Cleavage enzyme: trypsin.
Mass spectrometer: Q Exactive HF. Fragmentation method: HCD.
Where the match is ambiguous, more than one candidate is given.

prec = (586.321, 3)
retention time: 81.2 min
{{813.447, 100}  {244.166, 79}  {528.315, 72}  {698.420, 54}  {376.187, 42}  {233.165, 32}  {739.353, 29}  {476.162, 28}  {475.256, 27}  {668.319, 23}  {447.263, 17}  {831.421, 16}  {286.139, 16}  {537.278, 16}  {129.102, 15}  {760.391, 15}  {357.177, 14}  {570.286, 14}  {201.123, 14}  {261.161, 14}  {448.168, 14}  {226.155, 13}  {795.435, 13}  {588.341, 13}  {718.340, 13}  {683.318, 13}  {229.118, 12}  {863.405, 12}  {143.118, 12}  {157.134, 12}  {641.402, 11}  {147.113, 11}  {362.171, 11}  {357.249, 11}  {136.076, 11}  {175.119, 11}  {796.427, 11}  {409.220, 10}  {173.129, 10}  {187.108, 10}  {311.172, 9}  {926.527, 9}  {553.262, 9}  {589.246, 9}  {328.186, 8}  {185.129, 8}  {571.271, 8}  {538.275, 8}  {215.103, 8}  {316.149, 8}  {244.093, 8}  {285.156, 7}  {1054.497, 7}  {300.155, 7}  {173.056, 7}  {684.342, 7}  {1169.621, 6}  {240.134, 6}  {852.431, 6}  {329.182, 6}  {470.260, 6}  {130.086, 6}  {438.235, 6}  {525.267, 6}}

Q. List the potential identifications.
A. LFN[Deamidated]VIGDAIDGLGNLPK
Estimated confidence: 0.99

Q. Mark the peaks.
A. 147.113 [y1], 244.166 [y2], 357.249 [y3], 528.315 [y5], 641.402 [y6], 698.420 [y7], 813.447 [y8], 926.527 [y9], 1169.621 [y12], 261.161 [b2], 376.187 [b3], 475.256 [b4], 588.341 [b5], 760.391 [b7], 831.421 [b8], 129.102 [y1-H2O], 130.086 [y1-NH3], 226.155 [y2-H2O], 795.435 [y8-H2O], 796.427 [y8-NH3], 233.165 [a2], 447.263 [a4], 157.134 [int(AI-CO)], 173.056 [int(GD)], 185.129 [int(AI)], 187.108 [int(N[Deamidated]V-CO)], 201.123 [int(ID-CO)], 215.103 [int(N[Deamidated]V)], 229.118 [int(ID)], 244.093 [int(GDA)], 285.156 [int(LGN)], 286.139 [int(IGD)], 300.155 [int(DAI)], 328.186 [int(N[Deamidated]VI)], 357.177 [int(IGDA)], 362.171 [int(FN[Deamidated]V)]

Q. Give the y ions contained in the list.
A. y1, y2, y3, y5, y6, y7, y8, y9 and y12.

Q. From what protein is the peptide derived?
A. ATP synthase subunit beta (atpD, A0A1H4KC18, Maribacter dokdonensis), residues 92 to 108 (other genes whose proteins hold it: 1).

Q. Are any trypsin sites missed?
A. The peptide contains none.

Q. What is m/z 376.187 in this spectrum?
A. The peak at m/z 376.187 is the ion b3, which here means the first 3 residues (LFN), charge 1+.